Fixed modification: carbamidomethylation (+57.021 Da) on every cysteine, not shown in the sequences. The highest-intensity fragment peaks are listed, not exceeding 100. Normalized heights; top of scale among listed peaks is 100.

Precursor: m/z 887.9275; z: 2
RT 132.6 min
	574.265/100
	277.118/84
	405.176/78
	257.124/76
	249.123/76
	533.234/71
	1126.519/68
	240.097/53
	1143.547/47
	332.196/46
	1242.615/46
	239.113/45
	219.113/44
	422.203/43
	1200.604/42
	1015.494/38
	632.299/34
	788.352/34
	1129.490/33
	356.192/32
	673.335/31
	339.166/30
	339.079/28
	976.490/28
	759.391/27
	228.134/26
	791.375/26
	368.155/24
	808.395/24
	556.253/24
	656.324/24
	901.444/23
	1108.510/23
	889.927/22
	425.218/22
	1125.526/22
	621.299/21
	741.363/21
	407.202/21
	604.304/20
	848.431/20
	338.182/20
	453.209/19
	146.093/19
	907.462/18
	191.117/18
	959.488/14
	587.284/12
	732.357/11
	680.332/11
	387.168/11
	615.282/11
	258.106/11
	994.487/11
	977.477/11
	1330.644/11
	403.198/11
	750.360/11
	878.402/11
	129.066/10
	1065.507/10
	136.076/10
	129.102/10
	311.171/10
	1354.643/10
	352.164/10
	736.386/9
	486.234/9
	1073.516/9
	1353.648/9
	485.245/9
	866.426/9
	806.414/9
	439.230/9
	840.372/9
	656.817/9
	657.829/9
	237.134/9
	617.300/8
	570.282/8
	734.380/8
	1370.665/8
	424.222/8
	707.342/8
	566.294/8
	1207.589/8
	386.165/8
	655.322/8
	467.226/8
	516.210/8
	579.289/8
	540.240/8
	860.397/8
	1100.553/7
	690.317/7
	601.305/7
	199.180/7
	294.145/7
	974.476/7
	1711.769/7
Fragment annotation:
574.265 → y5
277.118 → b2
405.176 → b3
249.123 → y2
533.234 → b4
1126.519 → y10-NH3
1143.547 → y10
1242.615 → y11
1015.494 → y9
632.299 → b5
788.352 → y7
356.192 → QQV internal
673.335 → y6
368.155 → EQQ-H2O internal
556.253 → y5-H2O
901.444 → y8
1125.526 → y10-H2O
741.363 → y13-NH3 2+
604.304 → a5
338.182 → VHT internal
453.209 → DVHT internal
387.168 → b3-H2O
615.282 → b5-NH3
1354.643 → y12-NH3 isotope
352.164 → DVH internal
1353.648 → y12-NH3
1370.665 → y12
386.165 → EQQ internal
655.322 → y6-H2O
516.210 → b4-NH3
Potential peptides:
#1 FEQQVQNLDVHTSVM [99%]
Mods: none
Precursor mass error: +2.7 ppm
Explained intensity: 46%
Precursor neutral mass: 1773.840 Da

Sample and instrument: Organism: Homo sapiens. Sample conditions: material: peripheral blood mononuclear cell nuclear extract; treatment: none (nuclear proteome); extract: nuclear extract, FASP digest; method: label-free, SAX fractionation; fraction: SAX pH 6. The method of fragmentation was HCD.